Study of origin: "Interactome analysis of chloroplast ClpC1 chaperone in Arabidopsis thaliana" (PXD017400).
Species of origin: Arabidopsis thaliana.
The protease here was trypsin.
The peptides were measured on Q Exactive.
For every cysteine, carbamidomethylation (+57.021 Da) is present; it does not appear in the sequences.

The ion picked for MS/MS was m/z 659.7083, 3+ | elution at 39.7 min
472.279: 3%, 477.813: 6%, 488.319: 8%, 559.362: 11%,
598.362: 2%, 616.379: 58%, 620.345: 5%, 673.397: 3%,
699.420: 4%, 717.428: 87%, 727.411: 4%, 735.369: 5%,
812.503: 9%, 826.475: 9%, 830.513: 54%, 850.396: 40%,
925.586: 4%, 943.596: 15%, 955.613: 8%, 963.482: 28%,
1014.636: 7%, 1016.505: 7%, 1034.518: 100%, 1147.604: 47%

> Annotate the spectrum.
488.319 [y4]; 559.362 [y5 +A]; 616.379 [y6 +G]; 717.428 [y7 +T]; 830.513 [y8 +L]; 943.596 [y9 +I]; 1014.636 [y10 +A]; 620.345 [b5]; 735.369 [b6 +D]; 850.396 [b7 +D]; 963.482 [b8 +I]; 1034.518 [b9 +A]; 1147.604 [b10 +I]; 699.420 [y7-H2O]; 812.503 [y8-H2O]; 925.586 [y9-H2O]; 1016.505 [b9-H2O]

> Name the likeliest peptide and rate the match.
KSQYLDDIAILTGATVIR
Estimated confidence: confident

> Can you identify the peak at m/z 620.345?
The annotation at m/z 620.345 is b5, which stands for the first 5 residues (KSQYL), charge 1+.

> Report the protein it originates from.
Chaperonin 60 subunit beta 1, chloroplastic (CPN60B1, P21240), residues 339 to 356 (other genes whose proteins hold it: 2).

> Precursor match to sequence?
theoretical_mz=659.7054; error=+4.5 ppm.